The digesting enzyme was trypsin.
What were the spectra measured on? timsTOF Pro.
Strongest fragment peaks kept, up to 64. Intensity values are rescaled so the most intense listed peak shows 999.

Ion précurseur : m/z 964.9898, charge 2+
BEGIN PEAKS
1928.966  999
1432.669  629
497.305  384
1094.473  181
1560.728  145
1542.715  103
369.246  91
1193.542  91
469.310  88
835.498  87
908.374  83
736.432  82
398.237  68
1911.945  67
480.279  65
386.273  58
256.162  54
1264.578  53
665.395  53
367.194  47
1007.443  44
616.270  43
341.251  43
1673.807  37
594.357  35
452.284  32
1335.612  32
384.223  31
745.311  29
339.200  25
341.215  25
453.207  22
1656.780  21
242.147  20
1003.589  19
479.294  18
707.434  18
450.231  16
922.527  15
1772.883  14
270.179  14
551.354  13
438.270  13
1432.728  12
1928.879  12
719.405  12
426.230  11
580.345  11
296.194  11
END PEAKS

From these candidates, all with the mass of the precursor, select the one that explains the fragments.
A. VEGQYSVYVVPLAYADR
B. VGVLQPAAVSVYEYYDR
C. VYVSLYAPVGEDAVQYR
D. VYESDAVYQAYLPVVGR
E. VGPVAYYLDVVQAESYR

B, VGVLQPAAVSVYEYYDR.

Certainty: firm, 99%
What each peak is:
LQ internal	242.147
b3	256.162
GVL internal	270.179
LQP internal	339.200
VLQ internal	341.215
a4	341.251
b4	369.246
GVLQ internal	398.237
PAAVS internal	426.230
VLQP internal	438.270
y3	453.207
a5	469.310
b5-H2O	479.294
b5-NH3	480.279
b5	497.305
b6	594.357
y4	616.270
b7	665.395
b8-NH3	719.405
b8	736.432
y5	745.311
b9	835.498
y6	908.374
b10	922.527
b11-H2O	1003.589
y7	1007.443
y8	1094.473
y9	1193.542
y10	1264.578
y11	1335.612
y12	1432.669
y13-H2O	1542.715
y13	1560.728
y14-NH3	1656.780
y14	1673.807
y15	1772.883
parent	1928.966